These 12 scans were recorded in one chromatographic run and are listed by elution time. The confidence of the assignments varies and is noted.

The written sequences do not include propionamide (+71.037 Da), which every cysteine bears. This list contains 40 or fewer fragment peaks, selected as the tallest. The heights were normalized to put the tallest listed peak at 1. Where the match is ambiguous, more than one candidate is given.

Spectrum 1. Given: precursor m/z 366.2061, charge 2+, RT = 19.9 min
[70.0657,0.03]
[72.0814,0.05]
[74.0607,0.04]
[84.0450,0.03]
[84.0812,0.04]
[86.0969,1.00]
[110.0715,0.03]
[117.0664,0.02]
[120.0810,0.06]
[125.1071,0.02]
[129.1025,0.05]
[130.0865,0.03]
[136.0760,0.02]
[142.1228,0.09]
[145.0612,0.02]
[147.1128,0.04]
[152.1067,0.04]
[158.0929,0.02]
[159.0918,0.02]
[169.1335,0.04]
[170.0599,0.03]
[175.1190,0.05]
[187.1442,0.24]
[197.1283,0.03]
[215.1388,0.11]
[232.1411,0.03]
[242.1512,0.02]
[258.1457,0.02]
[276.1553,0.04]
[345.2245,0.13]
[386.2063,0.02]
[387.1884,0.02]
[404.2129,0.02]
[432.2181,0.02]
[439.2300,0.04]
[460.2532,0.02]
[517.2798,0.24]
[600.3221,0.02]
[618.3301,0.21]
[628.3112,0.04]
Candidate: LTGDLGR (0.99)
Annotated peaks: [(74.0607, "imm(T)"), (86.0969, "imm(L/I)"), (158.0929, "y1-17"), (175.1190, "y1"), (187.1442, "a2"), (197.1283, "b2-18"), (215.1388, "b2"), (232.1411, "y2"), (345.2245, "y3"), (387.1884, "b4"), (460.2532, "y4"), (517.2798, "y5"), (618.3301, "y6")]

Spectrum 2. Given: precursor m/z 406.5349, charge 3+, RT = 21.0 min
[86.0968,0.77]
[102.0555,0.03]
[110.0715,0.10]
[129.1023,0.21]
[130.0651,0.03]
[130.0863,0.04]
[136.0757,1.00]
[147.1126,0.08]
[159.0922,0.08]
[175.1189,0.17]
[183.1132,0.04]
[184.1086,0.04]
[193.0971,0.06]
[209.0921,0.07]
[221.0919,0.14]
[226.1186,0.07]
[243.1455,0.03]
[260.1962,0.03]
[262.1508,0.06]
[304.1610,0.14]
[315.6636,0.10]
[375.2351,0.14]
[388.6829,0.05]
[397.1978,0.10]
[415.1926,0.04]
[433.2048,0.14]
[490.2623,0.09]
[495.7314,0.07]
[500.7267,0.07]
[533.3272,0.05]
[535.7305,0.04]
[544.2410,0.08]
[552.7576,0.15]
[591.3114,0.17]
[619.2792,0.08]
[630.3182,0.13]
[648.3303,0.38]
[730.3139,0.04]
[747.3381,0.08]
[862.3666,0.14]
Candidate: LNKDQWEER (0.99)
Annotated peaks: [(86.0968, "imm(L/I)"), (102.0555, "imm(E)"), (159.0922, "imm(W)"), (175.1189, "y1"), (304.1610, "y2"), (415.1926, "y3-18"), (433.2048, "y3"), (495.7314, "y7^2"), (544.2410, "y8-17^2"), (552.7576, "y8^2"), (619.2792, "y4"), (730.3139, "y5-17"), (747.3381, "y5"), (862.3666, "y6")]
Probably mixed in: YGTDLSR/2 at m/z 406.20, with b2 221.0919, y2 262.1508, y3 375.2351, y4 490.2623, y5 591.3114, y6 648.3303

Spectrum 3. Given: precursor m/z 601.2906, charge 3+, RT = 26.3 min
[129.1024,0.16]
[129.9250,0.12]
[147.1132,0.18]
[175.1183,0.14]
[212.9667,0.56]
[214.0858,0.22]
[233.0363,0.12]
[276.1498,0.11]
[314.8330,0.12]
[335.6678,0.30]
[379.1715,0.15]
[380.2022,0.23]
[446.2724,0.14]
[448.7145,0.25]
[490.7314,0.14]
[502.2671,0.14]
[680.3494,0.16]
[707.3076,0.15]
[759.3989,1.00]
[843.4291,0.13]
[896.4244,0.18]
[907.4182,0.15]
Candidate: SPGHPPPPEM[+15.9949]PSELGTR (0.90)
Annotated peaks: [(175.1183, "y1"), (335.6678, "b7^2"), (379.1715, "b4"), (380.2022, "y7^2"), (446.2724, "y4"), (448.7145, "b9^2"), (759.3989, "y7"), (896.4244, "b9")]

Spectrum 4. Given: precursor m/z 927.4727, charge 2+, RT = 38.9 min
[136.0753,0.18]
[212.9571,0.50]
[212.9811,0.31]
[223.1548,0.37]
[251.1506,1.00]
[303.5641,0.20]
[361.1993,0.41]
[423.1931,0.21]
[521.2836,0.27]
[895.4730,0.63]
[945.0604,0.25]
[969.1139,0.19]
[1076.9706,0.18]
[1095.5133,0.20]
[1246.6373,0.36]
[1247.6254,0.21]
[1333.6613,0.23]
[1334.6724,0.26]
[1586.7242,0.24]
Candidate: HLQAASPELTQAAIM[+15.9949]EK (0.90)
Annotated peaks: [(223.1548, "a2"), (251.1506, "b2"), (361.1993, "b3-18"), (423.1931, "y3"), (521.2836, "b5"), (895.4730, "precursor-64^2"), (1246.6373, "y11"), (1247.6254, "b12"), (1333.6613, "y12"), (1334.6724, "y12 isotope")]

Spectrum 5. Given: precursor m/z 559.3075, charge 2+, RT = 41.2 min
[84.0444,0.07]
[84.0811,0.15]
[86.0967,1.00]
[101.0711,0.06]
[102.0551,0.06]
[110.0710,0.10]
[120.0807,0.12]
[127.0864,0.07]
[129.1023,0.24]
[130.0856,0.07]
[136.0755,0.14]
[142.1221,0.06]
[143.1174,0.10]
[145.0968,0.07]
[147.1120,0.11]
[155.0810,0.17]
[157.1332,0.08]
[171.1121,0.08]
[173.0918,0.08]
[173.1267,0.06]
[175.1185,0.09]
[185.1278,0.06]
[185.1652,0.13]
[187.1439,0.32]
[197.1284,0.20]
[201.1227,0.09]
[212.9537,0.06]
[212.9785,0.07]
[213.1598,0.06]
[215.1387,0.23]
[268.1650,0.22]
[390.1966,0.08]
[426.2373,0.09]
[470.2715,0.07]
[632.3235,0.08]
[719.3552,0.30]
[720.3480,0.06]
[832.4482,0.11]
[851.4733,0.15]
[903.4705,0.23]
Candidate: LTALSLENEK (0.99)
Annotated peaks: [(84.0444, "imm(E-18)"), (84.0811, "imm(K-17)"), (86.0967, "imm(L/I)"), (102.0551, "imm(E)"), (129.1023, "y1-18"), (130.0856, "y1-17"), (145.0968, "TA-28 internal"), (147.1120, "y1"), (155.0810, "TA-18 internal"), (157.1332, "AL-28 internal"), (173.0918, "TA internal"), (173.1267, "LS-28 internal"), (185.1278, "AL internal"), (187.1439, "a2"), (197.1284, "b2-18"), (201.1227, "LS internal"), (215.1387, "b2"), (268.1650, "b3-18"), (390.1966, "y3"), (632.3235, "y5"), (719.3552, "y6"), (832.4482, "y7"), (903.4705, "y8")]

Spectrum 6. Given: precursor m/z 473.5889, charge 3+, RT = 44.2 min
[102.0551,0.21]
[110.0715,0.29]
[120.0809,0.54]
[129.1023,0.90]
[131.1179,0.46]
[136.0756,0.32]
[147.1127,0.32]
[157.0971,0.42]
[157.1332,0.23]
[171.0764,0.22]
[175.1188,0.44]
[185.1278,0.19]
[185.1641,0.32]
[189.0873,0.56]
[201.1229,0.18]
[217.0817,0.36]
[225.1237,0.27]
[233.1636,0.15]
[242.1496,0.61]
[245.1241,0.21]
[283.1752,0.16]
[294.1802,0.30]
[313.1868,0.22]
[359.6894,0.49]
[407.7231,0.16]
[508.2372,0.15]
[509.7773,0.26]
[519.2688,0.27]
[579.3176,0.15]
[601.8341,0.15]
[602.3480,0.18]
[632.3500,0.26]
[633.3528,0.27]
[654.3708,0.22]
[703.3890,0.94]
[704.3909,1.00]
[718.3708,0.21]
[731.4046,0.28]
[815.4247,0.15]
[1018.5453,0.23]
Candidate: SEAITSVEDAIRK (0.90)
Annotated peaks: [(102.0551, "imm(E)"), (129.1023, "y1-18"), (147.1127, "y1"), (189.0873, "a2"), (217.0817, "b2"), (509.7773, "y9^2"), (601.8341, "y11^2"), (731.4046, "y6"), (1018.5453, "y9")]

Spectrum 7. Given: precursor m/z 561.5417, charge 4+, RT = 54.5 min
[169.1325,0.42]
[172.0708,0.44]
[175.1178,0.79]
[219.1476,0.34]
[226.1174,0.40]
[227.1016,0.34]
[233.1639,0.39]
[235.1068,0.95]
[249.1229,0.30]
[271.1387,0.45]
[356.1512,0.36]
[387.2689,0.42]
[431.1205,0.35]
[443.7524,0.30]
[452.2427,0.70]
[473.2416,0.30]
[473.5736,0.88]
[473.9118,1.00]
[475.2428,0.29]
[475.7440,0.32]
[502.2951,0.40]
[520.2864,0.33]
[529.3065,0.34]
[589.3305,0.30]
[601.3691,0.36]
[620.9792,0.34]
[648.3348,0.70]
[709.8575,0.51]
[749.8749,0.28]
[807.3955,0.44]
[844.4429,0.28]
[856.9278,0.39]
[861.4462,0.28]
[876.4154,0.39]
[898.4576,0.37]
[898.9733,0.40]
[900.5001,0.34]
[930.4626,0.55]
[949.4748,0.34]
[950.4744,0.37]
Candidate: INGVFVDKEEHM[+15.9949]QVVDLVR (0.90)
Annotated peaks: [(175.1178, "y1"), (271.1387, "NGV internal"), (387.2689, "y3"), (502.2951, "y4"), (807.3955, "y13^2"), (856.9278, "y14^2"), (930.4626, "y15^2")]

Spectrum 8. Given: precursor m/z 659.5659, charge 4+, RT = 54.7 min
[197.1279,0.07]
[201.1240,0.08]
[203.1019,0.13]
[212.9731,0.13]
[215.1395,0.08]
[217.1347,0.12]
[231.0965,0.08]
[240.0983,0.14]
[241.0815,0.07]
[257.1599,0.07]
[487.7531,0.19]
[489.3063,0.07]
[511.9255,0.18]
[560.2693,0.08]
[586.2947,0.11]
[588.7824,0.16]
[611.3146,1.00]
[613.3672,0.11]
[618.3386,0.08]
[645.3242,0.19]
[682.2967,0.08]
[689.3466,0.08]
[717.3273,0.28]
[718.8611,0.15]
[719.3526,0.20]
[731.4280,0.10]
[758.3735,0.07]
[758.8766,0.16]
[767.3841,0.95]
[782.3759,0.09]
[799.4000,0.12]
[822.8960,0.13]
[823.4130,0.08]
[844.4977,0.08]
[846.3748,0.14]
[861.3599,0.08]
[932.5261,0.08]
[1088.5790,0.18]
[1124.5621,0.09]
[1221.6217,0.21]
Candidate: IPM[+15.9949]DIMEQQPFLSDSKPSDRER (0.70); else IPMDIM[+15.9949]EQQPFLSDSKPSDRER (0.15)
Annotated peaks, taking the likeliest candidate: [(201.1240, "LS internal"), (487.7531, "y8^2"), (511.9255, "y13^3"), (560.2693, "PFLSD internal"), (586.2947, "b5"), (588.7824, "y10^2"), (645.3242, "y11^2"), (717.3273, "b6"), (718.8611, "y12^2"), (758.3735, "y13-18^2"), (758.8766, "y13-17^2"), (767.3841, "y13^2"), (782.3759, "b7-64"), (822.8960, "y14-17^2"), (846.3748, "b7")]

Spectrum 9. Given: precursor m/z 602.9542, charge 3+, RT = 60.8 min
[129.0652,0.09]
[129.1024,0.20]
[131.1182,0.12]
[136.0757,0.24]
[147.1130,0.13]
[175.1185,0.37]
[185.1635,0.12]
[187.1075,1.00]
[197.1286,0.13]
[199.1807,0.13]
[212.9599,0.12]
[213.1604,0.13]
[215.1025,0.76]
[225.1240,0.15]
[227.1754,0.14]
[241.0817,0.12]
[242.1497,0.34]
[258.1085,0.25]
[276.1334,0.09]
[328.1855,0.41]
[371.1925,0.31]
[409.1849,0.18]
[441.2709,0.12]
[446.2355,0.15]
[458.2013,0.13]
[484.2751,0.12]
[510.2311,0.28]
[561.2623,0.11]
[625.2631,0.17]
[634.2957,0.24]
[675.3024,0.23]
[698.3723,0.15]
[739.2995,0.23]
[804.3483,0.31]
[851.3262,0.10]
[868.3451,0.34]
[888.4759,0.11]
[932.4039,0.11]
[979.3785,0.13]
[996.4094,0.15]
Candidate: DVILQELQENDTSM[+15.9949]R (0.99)
Annotated peaks: [(175.1185, "y1"), (185.1635, "VI-28 internal"), (187.1075, "a2"), (199.1807, "IL-28 internal"), (213.1604, "VI internal"), (215.1025, "b2"), (227.1754, "IL internal"), (242.1497, "LQ internal"), (258.1085, "QE internal"), (328.1855, "b3"), (371.1925, "LQE internal"), (409.1849, "y3"), (441.2709, "b4"), (446.2355, "y4-64"), (484.2751, "ILQE internal"), (510.2311, "y4"), (561.2623, "y5-64"), (625.2631, "y5"), (675.3024, "y6-64"), (698.3723, "b6"), (739.2995, "y6"), (804.3483, "y7-64"), (851.3262, "y7-17"), (868.3451, "y7"), (932.4039, "y8-64"), (979.3785, "y8-17"), (996.4094, "y8")]

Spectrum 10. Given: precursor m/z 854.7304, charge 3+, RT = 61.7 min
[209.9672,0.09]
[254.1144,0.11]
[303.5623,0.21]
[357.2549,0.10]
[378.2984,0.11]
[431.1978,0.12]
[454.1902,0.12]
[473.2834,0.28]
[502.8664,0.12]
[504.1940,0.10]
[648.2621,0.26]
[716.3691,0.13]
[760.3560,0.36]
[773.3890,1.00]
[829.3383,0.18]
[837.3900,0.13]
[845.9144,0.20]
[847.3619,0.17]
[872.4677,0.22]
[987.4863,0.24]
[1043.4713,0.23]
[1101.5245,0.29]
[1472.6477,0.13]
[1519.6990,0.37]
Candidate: ESGPTLDM[+15.9949]PVPSSFNDVGQDGQLR (0.90)
Annotated peaks: [(454.1902, "b5-18"), (473.2834, "y4"), (648.2621, "PSSFND internal"), (716.3691, "y6"), (760.3560, "y14^2"), (773.3890, "y7"), (829.3383, "b8-18"), (847.3619, "b8"), (872.4677, "y8"), (987.4863, "y9"), (1043.4713, "b10"), (1101.5245, "y10"), (1519.6990, "y14")]

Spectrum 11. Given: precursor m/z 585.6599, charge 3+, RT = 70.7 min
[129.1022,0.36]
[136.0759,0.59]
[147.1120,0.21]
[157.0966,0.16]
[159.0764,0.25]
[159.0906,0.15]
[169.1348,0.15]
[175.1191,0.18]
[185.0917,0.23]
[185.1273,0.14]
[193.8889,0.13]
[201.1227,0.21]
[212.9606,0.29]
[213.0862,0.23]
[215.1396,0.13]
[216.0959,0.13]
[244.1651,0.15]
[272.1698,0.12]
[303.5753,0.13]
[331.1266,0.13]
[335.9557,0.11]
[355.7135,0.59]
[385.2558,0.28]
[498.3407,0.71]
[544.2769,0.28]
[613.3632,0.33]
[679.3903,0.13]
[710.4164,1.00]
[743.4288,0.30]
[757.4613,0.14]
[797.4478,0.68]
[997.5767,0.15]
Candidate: TGASQVLTSLSPDLPLR (0.99)
Annotated peaks: [(157.0966, "SP-28 internal"), (159.0764, "b2"), (175.1191, "y1"), (185.0917, "SP internal"), (201.1227, "SL internal"), (213.0862, "PD internal"), (215.1396, "LT internal"), (216.0959, "SQ internal"), (355.7135, "y6^2"), (385.2558, "y3"), (498.3407, "y4"), (544.2769, "b6"), (613.3632, "y5"), (710.4164, "y6"), (797.4478, "y7"), (997.5767, "y9")]

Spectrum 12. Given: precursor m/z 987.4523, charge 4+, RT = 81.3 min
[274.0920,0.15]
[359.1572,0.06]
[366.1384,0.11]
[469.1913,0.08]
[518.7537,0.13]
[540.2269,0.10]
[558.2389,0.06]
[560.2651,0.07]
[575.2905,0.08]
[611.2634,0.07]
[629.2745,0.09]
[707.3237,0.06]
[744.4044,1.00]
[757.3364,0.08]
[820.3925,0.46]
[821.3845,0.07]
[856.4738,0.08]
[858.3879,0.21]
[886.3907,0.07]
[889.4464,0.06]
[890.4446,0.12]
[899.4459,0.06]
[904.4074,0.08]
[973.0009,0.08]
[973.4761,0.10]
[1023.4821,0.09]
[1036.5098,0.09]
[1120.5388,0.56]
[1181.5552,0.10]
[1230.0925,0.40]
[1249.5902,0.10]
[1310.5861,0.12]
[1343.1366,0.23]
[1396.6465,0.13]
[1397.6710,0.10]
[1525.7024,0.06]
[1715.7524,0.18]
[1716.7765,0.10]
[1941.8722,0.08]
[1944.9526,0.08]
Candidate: EIEDAAQFATADPEPPLEELGYHIYCNDPPFEVR (0.90)
Annotated peaks: [(359.1572, "ATAD internal"), (469.1913, "b4-18"), (540.2269, "b5-18"), (558.2389, "b5"), (611.2634, "b6-18"), (629.2745, "b6"), (744.4044, "y6"), (757.3364, "b7"), (820.3925, "y20^3"), (886.3907, "b8-18"), (904.4074, "b8"), (973.4761, "y8"), (1181.5552, "y19^2"), (1230.0925, "y20^2"), (1310.5861, "y10"), (1343.1366, "y22^2")]

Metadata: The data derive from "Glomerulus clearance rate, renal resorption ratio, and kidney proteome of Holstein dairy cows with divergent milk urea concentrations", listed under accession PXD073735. Species of origin: Bos taurus. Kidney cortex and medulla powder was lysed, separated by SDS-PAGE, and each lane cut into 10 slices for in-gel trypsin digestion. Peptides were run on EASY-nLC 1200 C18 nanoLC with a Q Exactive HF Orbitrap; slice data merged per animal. Sample conditions: strain: German Holstein; material: kidney cortex and medulla; medium: total mixed ration, 15% crude protein. Proteins were cut into peptides with trypsin. The experiment used Q Exactive HF as its mass spectrometer.